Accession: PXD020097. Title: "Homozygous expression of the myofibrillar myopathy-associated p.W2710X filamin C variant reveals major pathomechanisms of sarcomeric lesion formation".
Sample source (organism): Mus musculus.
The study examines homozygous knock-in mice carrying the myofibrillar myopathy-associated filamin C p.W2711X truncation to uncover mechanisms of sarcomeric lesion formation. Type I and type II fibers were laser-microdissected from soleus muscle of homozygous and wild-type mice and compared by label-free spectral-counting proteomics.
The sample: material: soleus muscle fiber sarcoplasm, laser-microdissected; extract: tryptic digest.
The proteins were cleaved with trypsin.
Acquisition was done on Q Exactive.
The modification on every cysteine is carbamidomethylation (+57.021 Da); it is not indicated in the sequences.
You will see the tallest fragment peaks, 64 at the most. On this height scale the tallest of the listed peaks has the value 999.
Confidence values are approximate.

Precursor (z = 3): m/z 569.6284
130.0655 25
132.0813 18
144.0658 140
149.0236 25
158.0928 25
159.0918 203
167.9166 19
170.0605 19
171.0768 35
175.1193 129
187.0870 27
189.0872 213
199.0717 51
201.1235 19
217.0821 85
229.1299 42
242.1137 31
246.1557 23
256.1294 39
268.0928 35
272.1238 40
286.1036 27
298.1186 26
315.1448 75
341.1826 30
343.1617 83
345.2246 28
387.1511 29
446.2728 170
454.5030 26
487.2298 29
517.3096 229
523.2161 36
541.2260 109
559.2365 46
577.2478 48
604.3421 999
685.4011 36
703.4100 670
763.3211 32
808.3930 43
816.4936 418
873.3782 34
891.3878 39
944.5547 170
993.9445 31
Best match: DTSTTAWQIVSATVAR - 99%
Chemical formula: C73H119N21O26 | Calculated monoisotopic mass: 1705.8635 Da | Intensity explained: 82% | Bond coverage: 11 of 15 | Protein: Titin (Ttn, A2ASS6) | Position in protein: 24071-24086 | Protein's organism: Mus musculus | Precursor neutral mass: 1705.863 Da | Residues the ladder does not order: D1-T2, S3-A6
Labelled peaks:
130.0655 25 none
132.0813 18 none
144.0658 140 none
149.0236 25 none
158.0928 25 y1-17
159.0918 203 Imm-W
167.9166 19 none
170.0605 19 none
171.0768 35 none
175.1193 129 y1
187.0870 27 none
189.0872 213 a2
199.0717 51 b2-18
201.1235 19 TV internal
217.0821 85 b2
229.1299 42 y2-17
242.1137 31 none
246.1557 23 y2
256.1294 39 none
268.0928 35 none
272.1238 40 none
286.1036 27 b3-18
298.1186 26 none
315.1448 75 WQ internal
341.1826 30 none
343.1617 83 none
345.2246 28 y3
387.1511 29 b4-18
446.2728 170 y4
454.5030 26 none
487.2298 29 TAWQ internal
517.3096 229 y5
523.2161 36 none
541.2260 109 none
559.2365 46 b6-18
577.2478 48 b6
604.3421 999 y6
685.4011 36 y7-18
703.4100 670 y7
763.3211 32 b7
808.3930 43 none
816.4936 418 y8
873.3782 34 b8-18
891.3878 39 b8
944.5547 170 y9
993.9445 31 none